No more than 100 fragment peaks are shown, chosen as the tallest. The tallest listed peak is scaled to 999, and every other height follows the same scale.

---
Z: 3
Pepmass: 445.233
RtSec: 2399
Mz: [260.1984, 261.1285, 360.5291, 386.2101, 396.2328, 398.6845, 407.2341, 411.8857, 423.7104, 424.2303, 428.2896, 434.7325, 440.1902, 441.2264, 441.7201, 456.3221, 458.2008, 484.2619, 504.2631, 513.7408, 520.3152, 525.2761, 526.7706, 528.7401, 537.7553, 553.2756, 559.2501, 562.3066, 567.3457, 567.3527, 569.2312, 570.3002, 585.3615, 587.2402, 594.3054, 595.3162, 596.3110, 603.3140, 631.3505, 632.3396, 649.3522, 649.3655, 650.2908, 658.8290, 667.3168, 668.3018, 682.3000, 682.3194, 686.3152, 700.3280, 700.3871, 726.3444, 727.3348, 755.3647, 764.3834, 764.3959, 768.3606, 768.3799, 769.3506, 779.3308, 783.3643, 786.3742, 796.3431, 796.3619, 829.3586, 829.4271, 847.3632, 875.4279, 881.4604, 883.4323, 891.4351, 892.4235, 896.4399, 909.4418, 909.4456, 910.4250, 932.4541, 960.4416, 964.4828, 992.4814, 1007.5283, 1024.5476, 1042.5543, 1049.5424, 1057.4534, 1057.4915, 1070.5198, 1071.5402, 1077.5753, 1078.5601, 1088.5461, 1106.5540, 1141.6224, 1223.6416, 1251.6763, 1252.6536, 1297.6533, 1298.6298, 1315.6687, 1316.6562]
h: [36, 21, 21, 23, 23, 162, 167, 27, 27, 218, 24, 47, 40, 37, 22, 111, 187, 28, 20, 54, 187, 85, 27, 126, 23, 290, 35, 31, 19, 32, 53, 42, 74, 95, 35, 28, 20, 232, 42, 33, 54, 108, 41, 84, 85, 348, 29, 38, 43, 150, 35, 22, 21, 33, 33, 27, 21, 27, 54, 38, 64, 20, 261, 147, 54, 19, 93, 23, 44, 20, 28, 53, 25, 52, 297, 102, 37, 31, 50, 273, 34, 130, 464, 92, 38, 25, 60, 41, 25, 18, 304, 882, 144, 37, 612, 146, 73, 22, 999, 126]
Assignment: QVGREDELM(+15.99)IK - 99%
Modifications: oxidation on M9
Chemical formula: C55H96N16O20S
Explained intensity: 49%
Bonds covered: 8 of 10
Measured neutral mass: 1332.677 Da
Residues the ladder does not order: R4-E5, I10-K11
Peak identities:
260.1984,y2 +IK
407.2341,y3 +M(+15.99)
520.3152,y4 +L
649.3655,y5 +E
764.3834,y6 +D
1049.5424,y8 +RE
525.2761,y8++
1106.5540,y9 +G
603.3140,y10++ +V
570.3002,b5
537.7553,b9++
456.3221,y4-CH4SO
585.3615,y5-CH4SO
631.3505,y5-H2O
632.3396,y5-NH3
700.3871,y6-CH4SO
875.4279,y7-H2O
1042.5543,y9-CH4SO
1088.5461,y9-H2O
1141.6224,y10-CH4SO
594.3054,y10-H2O++
424.2303,b4-NH3
553.2756,b5-NH3
667.3168,b6-H2O
668.3018,b6-NH3
796.3619,b7-H2O
398.6845,b7-H2O++
909.4418,b8-H2O
910.4250,b8-NH3
1057.4534,b9-NH3
528.7401,b9-H2O++
458.2008,internal GRED

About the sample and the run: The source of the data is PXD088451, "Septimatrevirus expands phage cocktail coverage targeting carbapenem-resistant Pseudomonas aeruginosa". Digestion: trypsin. These spectra were measured on timsTOF HT.